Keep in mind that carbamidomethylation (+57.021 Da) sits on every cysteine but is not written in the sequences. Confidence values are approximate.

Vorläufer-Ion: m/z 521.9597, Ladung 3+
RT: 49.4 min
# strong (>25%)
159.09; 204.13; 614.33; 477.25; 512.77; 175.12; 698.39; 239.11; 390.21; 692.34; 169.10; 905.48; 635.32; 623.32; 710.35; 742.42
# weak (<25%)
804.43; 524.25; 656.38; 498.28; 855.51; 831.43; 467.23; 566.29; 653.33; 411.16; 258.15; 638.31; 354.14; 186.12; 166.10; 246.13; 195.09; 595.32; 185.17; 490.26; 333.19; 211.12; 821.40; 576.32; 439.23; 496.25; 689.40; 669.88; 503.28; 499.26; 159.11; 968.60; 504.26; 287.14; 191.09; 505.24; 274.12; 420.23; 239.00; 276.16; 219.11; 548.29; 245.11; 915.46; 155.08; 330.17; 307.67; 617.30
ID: APGGGGAQLLKPAEAAR
Conf.: 0.90
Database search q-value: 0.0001; Neutral mass: 1562.857 Da
Ions assigned: b2 at 169.10, y1 at 175.12, y6²⁺ at 307.67, y16³⁺ at 498.28, y5-H2O at 499.26, y6 at 614.33, y14²⁺ at 669.88, b9-NH3 at 692.34, y15²⁺ at 698.39, y7 at 742.42, y8 at 855.51, y9 at 968.60

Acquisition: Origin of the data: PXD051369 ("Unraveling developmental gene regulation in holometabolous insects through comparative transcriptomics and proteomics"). Taxonomy: Bombyx mori. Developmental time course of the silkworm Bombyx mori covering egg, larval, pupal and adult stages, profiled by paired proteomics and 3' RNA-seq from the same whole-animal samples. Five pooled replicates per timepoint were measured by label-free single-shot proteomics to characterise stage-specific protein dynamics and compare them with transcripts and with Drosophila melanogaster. For digestion, trypsin was used. Acquisition details: instrument Orbitrap Exploris 480, fragmentation HCD.